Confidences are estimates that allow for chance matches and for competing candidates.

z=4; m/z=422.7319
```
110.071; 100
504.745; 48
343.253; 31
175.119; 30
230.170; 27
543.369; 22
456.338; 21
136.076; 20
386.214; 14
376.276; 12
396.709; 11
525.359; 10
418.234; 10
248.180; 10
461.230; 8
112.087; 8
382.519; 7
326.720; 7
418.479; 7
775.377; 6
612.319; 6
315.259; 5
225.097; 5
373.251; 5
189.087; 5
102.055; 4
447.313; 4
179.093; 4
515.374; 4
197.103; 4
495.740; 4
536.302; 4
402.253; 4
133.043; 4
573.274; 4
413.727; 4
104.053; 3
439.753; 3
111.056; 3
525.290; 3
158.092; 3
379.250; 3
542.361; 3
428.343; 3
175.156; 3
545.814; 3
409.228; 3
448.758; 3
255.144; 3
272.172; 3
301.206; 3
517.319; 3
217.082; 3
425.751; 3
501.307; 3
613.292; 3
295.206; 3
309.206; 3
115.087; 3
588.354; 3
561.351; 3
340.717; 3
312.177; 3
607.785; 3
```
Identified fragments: 175.119: y1+, 386.214: y3+, 396.709: y6++, 461.230: y7++, 504.745: y8++, 573.274: y9++, 382.519: y9+++, 343.253: b1+, 456.338: b2+, 543.369: b3+, 340.717: b4++, 448.758: b6++, 158.092: y1-NH3+, 525.290: y4-NH3+, 612.319: y5-NH3+, 775.377: y6-NH3+, 495.740: y8-H2O++, 607.785: y10-H2O++, 525.359: b3-H2O+, 439.753: b6-H2O++, 315.259: a1+, 428.343: a2+, 515.374: a3+, 418.479: prec-NH3++++, 189.087: internal-SE-CO, 197.103: internal-SH-CO, 217.082: internal-SE, 225.097: internal-SH, 102.055: E immonium, 110.071: H immonium, 112.087: R-NH3 immonium, 136.076: Y immonium, 230.170: intact tag
What it could be: {"(+229.16)-LLSHSEYSRPNR": 0.99}
Mods: a TMT 6/10/11-plex tag on the N-terminus
Molecular formula: C70[13C]4H119N22[15N]O22
Precursor mass error: -1.2 ppm
Share of listed intensity explained: 77%
Cleavages seen: 8 of 11
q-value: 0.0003
Protein match: WD repeat-containing protein 20 (WDR20, A0A8V0YZW7)
Protein's organism: Gallus gallus
Measured neutral mass: 1686.898 Da
Residues whose order the peaks leave open: Y7-R9, P10-N11

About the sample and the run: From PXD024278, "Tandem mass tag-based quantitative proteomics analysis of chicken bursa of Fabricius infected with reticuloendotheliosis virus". The sample under study is from Gallus gallus. The sample: strain: specific-pathogen-free chicken; material: bursa of Fabricius; fraction: 5. The enzyme used for digestion was trypsin. Instrument: Q Exactive Plus, HCD.